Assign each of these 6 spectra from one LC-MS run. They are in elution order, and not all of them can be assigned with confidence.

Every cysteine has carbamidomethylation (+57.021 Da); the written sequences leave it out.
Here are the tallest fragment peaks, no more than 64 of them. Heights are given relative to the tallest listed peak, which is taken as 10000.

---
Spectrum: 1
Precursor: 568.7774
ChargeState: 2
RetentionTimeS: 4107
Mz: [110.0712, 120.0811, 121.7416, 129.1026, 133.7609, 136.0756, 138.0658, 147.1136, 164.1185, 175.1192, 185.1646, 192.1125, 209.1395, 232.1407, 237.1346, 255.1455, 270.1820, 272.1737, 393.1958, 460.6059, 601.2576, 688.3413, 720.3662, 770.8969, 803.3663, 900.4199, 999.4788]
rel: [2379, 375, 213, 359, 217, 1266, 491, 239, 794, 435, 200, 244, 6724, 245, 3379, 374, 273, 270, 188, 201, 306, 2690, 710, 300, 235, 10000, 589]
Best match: HVPDSE(+14.02)WPR (prob. 85%)
Annotated peaks: 110.07 immonium H, 175.12 y1, 209.14 a2, 237.13 b2, 255.15 y2-NH3, 272.17 y2, 688.34 y5, 803.37 y6, 900.42 y7

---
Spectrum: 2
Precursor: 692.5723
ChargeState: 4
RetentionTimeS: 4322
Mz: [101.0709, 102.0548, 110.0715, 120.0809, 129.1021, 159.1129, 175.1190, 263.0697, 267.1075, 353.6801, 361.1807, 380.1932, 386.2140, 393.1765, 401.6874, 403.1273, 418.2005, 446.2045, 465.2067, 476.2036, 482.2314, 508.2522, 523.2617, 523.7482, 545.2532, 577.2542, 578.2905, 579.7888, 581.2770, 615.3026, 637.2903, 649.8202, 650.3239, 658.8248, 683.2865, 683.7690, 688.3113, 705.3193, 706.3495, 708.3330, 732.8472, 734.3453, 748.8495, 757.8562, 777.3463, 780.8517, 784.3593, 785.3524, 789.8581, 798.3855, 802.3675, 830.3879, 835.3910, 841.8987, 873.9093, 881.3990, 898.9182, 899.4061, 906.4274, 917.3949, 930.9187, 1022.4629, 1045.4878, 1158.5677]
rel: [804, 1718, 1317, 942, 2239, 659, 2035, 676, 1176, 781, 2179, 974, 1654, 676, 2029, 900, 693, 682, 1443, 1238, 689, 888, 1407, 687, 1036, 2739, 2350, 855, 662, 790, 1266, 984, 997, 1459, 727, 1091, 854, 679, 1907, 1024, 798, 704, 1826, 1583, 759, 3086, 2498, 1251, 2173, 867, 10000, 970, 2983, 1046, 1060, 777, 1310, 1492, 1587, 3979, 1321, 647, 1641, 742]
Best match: TPHEIQEAN(-17.03)SVDM(+15.99)SALKDPQTDADR (prob. 40%)
Annotated peaks: 101.07 immonium Q, 102.05 immonium E, 110.07 immonium H, 175.12 y1, 263.07 internal-DM(+15.99), 267.11 internal-HE, 353.68 b6^2+, 361.18 y3, 380.19 internal-HEI, 393.18 y7-NH3^2+, 401.69 y7^2+, 418.20 b7^2+, 465.21 b4, 476.20 y4, 508.25 internal-HEIQ, 577.25 y5, 578.29 b5, 579.79 y10^2+, 615.30 y11^2+, 649.82 y12-H2O^2+, 650.32 y12-H2O^2+ 13C, 658.82 y12^2+, 688.31 b19^3+, 705.32 y6, 706.35 b6, 734.35 internal-PHEIQE, 757.86 y14-CH4SO^2+, 780.85 y14-H2O^2+, 784.36 y7-H2O, 785.35 y7-NH3, 789.86 y14^2+, 802.37 y7, 830.39 y15-H2O^2+, 835.39 b7, 873.91 y16-H2O^2+, 906.43 b8, 917.39 y8, 1045.49 y9, 1158.57 y10

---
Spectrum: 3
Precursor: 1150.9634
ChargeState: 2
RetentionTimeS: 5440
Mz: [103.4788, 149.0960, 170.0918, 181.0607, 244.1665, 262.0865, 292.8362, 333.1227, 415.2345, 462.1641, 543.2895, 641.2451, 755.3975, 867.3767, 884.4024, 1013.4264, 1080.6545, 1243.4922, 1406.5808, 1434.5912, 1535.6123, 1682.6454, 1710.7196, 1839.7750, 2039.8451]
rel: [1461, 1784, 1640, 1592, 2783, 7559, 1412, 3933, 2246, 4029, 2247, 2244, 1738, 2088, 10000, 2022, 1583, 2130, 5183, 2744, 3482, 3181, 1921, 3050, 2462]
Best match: NM(+15.99)AEE(+14.02)FE(+14.02)YDDEPDEQGNPK (prob. 25%) or NM(+15.99)AEEFEYD(+14.02)DE(+14.02)PDEQGNPK (prob. 15%) or NM(+15.99)AEEFEYDD(+14.02)E(+14.02)PDEQGNPK (prob. 15%) or NM(+15.99)AEEFEYD(+14.02)D(+14.02)EPDEQGNPK (prob. 10%)
The doubt is over which residue is modified.
Annotated peaks, assuming the first: 244.17 y2, 262.09 b2, 333.12 b3, 415.23 y4, 462.16 b4, 543.29 y5, 867.38 y8-NH3, 884.40 y8, 1243.49 y11, 1406.58 y12, 1839.78 y15, 2039.85 y17

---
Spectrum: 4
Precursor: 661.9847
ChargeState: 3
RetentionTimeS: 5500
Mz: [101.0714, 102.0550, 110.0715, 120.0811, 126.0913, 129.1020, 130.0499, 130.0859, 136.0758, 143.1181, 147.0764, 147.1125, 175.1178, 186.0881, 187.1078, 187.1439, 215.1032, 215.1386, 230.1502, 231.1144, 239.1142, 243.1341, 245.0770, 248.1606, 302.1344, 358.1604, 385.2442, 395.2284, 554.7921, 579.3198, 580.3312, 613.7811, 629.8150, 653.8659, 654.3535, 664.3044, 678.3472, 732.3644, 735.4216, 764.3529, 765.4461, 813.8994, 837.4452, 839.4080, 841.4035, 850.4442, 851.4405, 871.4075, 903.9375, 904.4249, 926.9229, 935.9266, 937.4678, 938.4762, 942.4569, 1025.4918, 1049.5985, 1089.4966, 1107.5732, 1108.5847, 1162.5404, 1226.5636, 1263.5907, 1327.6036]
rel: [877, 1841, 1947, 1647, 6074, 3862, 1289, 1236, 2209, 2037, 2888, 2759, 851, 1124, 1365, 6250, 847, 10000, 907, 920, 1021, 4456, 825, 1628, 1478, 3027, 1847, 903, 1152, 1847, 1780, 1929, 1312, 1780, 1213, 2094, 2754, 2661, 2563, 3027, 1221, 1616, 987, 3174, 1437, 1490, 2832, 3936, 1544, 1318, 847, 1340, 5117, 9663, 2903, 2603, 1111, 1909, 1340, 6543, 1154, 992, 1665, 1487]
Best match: LEDVSITHM(+15.99)TFGP(+15.99)EFTK (prob. 30%)
Annotated peaks: 102.06 immonium E, 110.07 immonium H, 120.08 immonium F, 129.10 y1-H2O, 130.09 y1-NH3, 147.11 y1, 215.14 a2, 230.15 y2-H2O, 243.13 b2, 248.16 y2, 302.13 internal-DVS, 358.16 b3, 395.23 y3, 613.78 y10^2+, 664.30 y11^2+, 732.36 y13-CH4SO^2+, 764.35 y13^2+, 813.90 y14^2+, 839.41 y15-CH4SO^2+, 841.40 y7, 871.41 y15^2+, 903.94 y16-CH4SO^2+, 926.92 y16-H2O^2+, 935.93 y16^2+, 942.46 y8, 1025.49 y9-CH4SO, 1089.50 y9, 1226.56 y10, 1327.60 y11

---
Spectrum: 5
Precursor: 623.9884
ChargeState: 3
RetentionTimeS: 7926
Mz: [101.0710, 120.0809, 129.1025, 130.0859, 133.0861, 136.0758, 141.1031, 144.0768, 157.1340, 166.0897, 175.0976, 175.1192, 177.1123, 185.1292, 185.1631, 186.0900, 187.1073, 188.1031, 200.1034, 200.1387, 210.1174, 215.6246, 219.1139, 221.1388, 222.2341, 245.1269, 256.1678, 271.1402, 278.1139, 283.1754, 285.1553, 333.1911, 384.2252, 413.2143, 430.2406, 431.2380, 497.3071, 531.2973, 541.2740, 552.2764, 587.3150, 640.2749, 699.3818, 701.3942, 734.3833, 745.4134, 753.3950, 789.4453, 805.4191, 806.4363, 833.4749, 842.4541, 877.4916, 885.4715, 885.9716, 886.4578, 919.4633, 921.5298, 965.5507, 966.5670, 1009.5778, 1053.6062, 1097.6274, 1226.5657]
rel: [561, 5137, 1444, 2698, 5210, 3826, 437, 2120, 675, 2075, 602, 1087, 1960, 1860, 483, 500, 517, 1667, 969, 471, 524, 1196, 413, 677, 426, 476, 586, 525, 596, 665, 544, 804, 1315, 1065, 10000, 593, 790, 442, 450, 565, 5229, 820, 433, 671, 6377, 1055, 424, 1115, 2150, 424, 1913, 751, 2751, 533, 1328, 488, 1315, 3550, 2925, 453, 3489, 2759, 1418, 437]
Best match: unknown

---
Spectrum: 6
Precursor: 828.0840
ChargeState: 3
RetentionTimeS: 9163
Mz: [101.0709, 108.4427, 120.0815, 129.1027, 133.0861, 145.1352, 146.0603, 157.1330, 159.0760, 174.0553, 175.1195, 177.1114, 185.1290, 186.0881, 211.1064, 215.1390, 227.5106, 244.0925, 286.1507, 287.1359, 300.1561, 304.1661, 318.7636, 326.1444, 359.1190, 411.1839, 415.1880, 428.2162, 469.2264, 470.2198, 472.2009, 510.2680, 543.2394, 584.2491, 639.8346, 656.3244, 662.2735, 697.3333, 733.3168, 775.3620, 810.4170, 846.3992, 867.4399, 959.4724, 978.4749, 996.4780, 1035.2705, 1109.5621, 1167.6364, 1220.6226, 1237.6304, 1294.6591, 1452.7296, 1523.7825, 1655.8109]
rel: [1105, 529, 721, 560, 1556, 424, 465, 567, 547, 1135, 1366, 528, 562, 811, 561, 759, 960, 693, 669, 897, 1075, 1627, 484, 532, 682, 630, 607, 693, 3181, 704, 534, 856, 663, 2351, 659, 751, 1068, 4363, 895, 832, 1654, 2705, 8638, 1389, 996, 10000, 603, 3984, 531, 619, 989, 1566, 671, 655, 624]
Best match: LW(+3.99)DQDIAIAGTGQIEGLLDYMR (prob. 90%)
Annotated peaks: 101.07 immonium Q, 157.13 internal-IA-CO, 159.08 internal-GT, 175.12 y1, 185.13 internal-IA, 186.09 internal-GQ, 244.09 internal-DQ, 286.15 b2-H2O, 287.14 internal-TGQ, 300.16 internal-DIA, 304.17 b2, 359.12 internal-DQD, 428.22 internal-QDIA, 469.23 y3, 472.20 internal-DQDI, 584.25 y4, 662.27 b5, 697.33 y5, 775.36 b6, 810.42 y6, 846.40 b7, 867.44 y7, 959.47 b8, 978.47 y8-H2O, 996.48 y8, 1109.56 y9, 1237.63 y10, 1294.66 y11, 1452.73 y13, 1523.78 y14, 1655.81 b16-NH3

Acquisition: The sample derives from Saccharomyces cerevisiae. Mitochondria solubilised in digitonin for blue-native PAGE slices, or in Laemmli buffer for SDS-PAGE sections; in-gel tryptic digestion; nano-LC C18 reversed phase; Orbitrap Exploris 480, positive mode, data-dependent HCD MS/MS, label-free. Sample conditions: material: mitochondria. Enzymatic digestion was performed using trypsin. Spectra were acquired on Orbitrap Exploris 480.